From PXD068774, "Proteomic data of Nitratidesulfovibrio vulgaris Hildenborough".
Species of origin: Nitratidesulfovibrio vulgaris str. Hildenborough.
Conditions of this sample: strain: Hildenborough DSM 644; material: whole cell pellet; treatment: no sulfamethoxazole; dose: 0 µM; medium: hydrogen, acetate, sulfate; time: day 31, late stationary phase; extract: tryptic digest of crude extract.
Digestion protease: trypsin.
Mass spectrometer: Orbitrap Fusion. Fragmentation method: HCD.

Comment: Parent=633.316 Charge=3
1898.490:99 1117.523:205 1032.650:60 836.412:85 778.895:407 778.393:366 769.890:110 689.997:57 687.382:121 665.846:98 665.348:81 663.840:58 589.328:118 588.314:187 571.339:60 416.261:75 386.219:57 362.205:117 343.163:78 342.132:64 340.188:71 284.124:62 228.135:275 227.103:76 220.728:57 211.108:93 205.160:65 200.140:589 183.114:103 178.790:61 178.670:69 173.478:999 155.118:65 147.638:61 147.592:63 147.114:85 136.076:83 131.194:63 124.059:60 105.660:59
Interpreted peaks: 147.114 is y1, 200.140 is a2, 211.108 is b2-NH3, 228.135 is b2, 340.188 is internal PEL, 342.132 is internal DPE, 343.163 is b3, 362.205 is y3, 589.328 is y6, 665.348 is y12^2+, 665.846 is y12^2+ 13C, 778.393 is y14^2+, 778.895 is y14^2+ 13C, 1117.523 is y10
Best match: NLDPELVDHFEAGVSQK
Reliability: probable
Alternative assignments: -
Molecular formula: C83H128N22O29
Calculated monoisotopic mass: 1896.9218 Da
Share of listed intensity explained: 48%
Protein match: TonB-dependent receptor (DVU_0100, Q72FW3)
Residues: 456-472
Protein's organism: Nitratidesulfovibrio vulgaris
Measured neutral mass: 1896.926 Da